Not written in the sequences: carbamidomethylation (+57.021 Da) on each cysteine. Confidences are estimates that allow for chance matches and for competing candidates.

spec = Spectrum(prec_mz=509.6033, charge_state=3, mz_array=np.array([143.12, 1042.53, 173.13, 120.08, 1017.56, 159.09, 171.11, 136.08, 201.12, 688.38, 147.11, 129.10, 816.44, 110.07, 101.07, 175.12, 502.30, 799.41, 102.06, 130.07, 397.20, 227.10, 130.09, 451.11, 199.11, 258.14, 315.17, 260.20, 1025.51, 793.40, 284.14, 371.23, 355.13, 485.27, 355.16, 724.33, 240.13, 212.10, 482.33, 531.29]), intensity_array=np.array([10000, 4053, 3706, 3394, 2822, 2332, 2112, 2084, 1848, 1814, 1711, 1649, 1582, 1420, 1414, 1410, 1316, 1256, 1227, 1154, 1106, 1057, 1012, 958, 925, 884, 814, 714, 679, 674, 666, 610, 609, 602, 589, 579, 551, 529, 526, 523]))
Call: GISLNPEQWNQLK
P(correct): 99%
Also possible: n/a
PTMs: none; Chemical formula: C68H107N19O21; Theoretical neutral mass: 1525.7889 Da; Mass error: -0.5 ppm; Explained intensity: 72%; Bond coverage: 9 of 12; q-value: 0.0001; Protein match: Activated RNA polymerase II transcriptional coactivator p15 (sub1a, Q504B1); Position in protein: 98-110; Species: Danio rerio; Measured neutral mass: 1525.788 Da; Order not fixed by the main ion series: G1-I2, P6-E7, N10-Q11
Ions assigned: immonium Q (101.07) | immonium E (102.06) | y1-H2O (129.10) | y1-NH3 (130.09) | a2 (143.12) | y1 (147.11) | immonium W (159.09) | b2 (171.11) | int. IS-CO (173.13) | int. PE-CO (199.11) | int. IS (201.12) | int. NP (212.10) | int. PE (227.10) | b3-H2O (240.13) | b3 (258.14) | y2 (260.20) | int. SLN (315.17) | int. PEQ (355.16) | b4 (371.23) | b5 (485.27) | y4 (502.30) | y5 (688.38) | y6-NH3 (799.41) | y6 (816.44) | b9 (1025.51) | y8 (1042.53)

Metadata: The origin of the sample is Danio rerio. The digesting enzyme was trypsin. Mass spectrometer: Q Exactive. Fragments with a clear isotope pattern were recalculated as singly charged ions.